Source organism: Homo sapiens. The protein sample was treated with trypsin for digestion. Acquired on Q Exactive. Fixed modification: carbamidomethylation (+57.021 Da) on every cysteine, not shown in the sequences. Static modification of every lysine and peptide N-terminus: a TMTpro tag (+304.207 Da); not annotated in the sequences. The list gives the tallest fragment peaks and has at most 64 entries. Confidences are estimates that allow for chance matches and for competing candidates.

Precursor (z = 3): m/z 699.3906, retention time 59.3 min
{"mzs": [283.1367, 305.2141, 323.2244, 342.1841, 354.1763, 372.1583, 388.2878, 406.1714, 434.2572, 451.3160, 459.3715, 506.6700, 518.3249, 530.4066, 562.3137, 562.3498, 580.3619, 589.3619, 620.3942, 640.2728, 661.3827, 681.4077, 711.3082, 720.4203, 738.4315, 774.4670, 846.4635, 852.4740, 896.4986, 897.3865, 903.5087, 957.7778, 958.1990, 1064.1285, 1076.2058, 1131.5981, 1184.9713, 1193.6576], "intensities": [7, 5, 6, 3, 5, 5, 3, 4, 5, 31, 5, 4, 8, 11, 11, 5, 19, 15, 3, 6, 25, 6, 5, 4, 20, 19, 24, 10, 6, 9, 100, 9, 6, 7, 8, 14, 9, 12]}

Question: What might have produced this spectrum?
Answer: EQVLEPMLNGTEK (confidence 0.99)

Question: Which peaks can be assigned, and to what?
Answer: y1 451.3160; y2 580.3619; y3 681.4077; y4 738.4315; y5 852.4740; y8 1193.6576; b1 434.2572; b2 562.3137; b3 661.3827; b4 774.4670; b5 903.5087; b7 1131.5981; y2-H2O 562.3498; y4-H2O 720.4203; int(PML) 342.1841; intact tag 305.2141

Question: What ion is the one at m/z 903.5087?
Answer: That peak, m/z 903.5087, is b5: the first 5 residues (EQVLE), charge 1+.

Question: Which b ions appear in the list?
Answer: b1, b2, b3, b4, b5 and b7.

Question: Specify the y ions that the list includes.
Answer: y1, y2, y3, y4, y5 and y8.

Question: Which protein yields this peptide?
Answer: DNA topoisomerase 2-alpha (TOP2A, P11388), residues 937 to 949.